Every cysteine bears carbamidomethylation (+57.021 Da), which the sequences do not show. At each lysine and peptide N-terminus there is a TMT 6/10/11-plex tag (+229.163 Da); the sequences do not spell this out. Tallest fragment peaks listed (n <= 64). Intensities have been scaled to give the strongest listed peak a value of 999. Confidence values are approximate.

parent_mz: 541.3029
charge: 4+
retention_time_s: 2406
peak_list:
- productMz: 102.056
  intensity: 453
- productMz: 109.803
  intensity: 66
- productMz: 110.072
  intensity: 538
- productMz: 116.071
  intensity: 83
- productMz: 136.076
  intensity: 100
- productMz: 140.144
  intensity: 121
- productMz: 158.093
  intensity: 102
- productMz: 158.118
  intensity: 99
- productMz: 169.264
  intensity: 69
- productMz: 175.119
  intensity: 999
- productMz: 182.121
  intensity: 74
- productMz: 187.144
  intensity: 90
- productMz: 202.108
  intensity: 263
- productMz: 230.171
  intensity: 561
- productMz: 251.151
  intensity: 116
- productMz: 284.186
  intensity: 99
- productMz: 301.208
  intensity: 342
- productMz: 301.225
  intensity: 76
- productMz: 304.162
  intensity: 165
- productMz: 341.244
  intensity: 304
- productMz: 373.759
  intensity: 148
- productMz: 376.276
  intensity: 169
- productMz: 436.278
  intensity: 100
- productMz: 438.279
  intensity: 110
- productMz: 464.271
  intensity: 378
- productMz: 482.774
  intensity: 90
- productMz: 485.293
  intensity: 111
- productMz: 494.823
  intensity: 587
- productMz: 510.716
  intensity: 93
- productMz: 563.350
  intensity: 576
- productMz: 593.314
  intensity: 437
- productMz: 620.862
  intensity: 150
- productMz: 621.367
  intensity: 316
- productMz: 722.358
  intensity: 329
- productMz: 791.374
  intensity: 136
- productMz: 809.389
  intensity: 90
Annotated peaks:
* 175.119 = y1+
* 373.759 = y4++
* 438.279 = y5++
* 494.823 = y6++
* 563.350 = y7++
* 620.862 = y8++
* 301.208 = b1+
* 464.271 = b2+
* 593.314 = b3+
* 722.358 = b4+
* 809.389 = b5+
* 158.093 = y1-NH3+
* 791.374 = b5-H2O+
* 436.278 = a2+
* 251.151 = internal HL
* 102.056 = imm. E
* 110.072 = imm. H
* 136.076 = imm. Y
* 230.171 = whole tag
Candidates:
#1 AYEESLDHLETLKR: 99%
Elemental formula: C90[13C]8H158N22[15N]2O30
Intensity explained: 73%
Backbone bonds with an ion: 11 of 13
From protein: Myosin-1 (Myh1, Q5SX40)
Residues: 1494-1507
Organism: Mus musculus
Order not shown by the fragments: T11-K13

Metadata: Sample: Mus musculus. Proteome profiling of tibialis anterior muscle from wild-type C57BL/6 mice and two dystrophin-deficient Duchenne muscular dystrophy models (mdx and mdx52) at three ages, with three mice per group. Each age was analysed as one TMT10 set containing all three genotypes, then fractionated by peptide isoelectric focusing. Sample details: strain: C57BL/6 background; material: tibialis anterior muscle; health: mixed: healthy and Duchenne muscular dystrophy models; time: 80 weeks of age; multiplexed genotypes: wild type, mdx, mdx52 (3 mice each); fraction: IEF fraction 69. Cleavage enzyme: trypsin. Setup: Q Exactive, HCD.